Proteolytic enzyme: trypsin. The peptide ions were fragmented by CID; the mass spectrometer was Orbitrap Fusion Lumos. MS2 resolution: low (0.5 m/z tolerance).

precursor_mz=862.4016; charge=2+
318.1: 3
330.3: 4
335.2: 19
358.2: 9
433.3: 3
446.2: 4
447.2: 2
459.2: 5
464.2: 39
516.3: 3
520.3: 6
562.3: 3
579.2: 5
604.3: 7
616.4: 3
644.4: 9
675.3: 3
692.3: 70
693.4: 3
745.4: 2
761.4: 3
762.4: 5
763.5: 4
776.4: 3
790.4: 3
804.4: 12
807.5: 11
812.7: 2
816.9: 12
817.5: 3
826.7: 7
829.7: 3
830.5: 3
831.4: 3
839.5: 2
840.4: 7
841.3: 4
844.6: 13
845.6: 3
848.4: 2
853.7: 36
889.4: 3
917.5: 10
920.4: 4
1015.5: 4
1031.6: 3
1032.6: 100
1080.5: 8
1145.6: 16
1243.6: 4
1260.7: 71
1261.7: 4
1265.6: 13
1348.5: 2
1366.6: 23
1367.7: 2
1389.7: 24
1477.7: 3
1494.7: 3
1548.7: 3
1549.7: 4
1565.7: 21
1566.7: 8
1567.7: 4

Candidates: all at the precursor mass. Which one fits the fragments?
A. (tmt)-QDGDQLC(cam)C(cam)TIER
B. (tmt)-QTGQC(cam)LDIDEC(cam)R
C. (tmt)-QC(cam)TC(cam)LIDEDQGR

Selected: B, (tmt)-QTGQC(cam)LDIDEC(cam)R. How many b and y ions match? 3 for A, 21 for B and 4 for C.

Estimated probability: 99%
What each peak is: y2-NH3 at 318.1 | a1 at 330.3 | y2 at 335.2 | b1 at 358.2 | y3-H2O at 446.2 | b2 at 459.2 | y3 at 464.2 | b3 at 516.3 | y4-NH3 at 562.3 | y4 at 579.2 | a4 at 616.4 | b4 at 644.4 | y5-NH3 at 675.3 | y5 at 692.3 | y5 13C at 693.4 | a5 at 776.4 | y6-NH3 at 790.4 | b5 at 804.4 | y6 at 807.5 | prec-H2O²⁺ at 853.7 | b6 at 917.5 | y7 at 920.4 | b7-NH3 at 1015.5 | b7 at 1032.6 | y8 at 1080.5 | b8 at 1145.6 | b9-NH3 at 1243.6 | b9 at 1260.7 | b9 13C at 1261.7 | y10 at 1265.6 | y11-H2O at 1348.5 | y11 at 1366.6 | y11 13C at 1367.7 | b10 at 1389.7 | b11 at 1549.7